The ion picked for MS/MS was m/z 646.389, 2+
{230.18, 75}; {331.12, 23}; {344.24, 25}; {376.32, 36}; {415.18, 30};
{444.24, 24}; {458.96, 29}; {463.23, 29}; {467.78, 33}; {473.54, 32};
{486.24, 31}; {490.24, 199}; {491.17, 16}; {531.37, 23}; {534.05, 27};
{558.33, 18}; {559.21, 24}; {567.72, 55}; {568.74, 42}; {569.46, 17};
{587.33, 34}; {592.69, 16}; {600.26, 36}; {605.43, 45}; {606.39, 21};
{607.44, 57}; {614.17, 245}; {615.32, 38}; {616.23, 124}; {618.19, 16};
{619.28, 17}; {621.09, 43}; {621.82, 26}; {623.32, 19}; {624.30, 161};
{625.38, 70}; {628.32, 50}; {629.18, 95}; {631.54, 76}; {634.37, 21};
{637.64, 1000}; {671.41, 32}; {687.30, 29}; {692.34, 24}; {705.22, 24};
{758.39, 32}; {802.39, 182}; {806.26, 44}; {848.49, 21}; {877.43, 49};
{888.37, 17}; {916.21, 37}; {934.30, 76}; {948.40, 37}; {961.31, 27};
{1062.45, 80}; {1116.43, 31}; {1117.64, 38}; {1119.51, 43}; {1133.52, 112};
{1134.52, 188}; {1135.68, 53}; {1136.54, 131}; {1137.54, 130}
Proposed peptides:
- (+229.16)-TISRDNK(+229.16) | probable, 95%
Elemental formula: C49[13C]8H100N14[15N]2O17
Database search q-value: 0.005
Neutral mass: 1290.763 Da
Stretches of unproven order: none
Peak assignments:
637.64: precursor-H2O²⁺
490.24: y2
802.39: b5
605.43: y3
376.32: y1
587.33: y3-H2O
687.30: b4
444.24: b2
531.37: b3
331.12: b1
606.39: y3+i
848.49: y5
491.17: y2+i

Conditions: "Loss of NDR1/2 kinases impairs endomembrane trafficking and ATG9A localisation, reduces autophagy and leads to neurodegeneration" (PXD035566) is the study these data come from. The biological source of the sample is Mus musculus. Sample details: strain: C57BL/6J background; material: hippocampus; time: postnatal day 20; extract: total proteome (phospho-enrichment flow-through), high-pH reversed-phase fraction; tmt mix: 5 control and 5 Ndr1/2 double knockout hippocampi; fraction: high-pH fraction 4. The enzyme used for digestion was trypsin. Instrument: Orbitrap Eclipse (fragmentation by CID). Fragment m/z values are accurate only to about 0.5.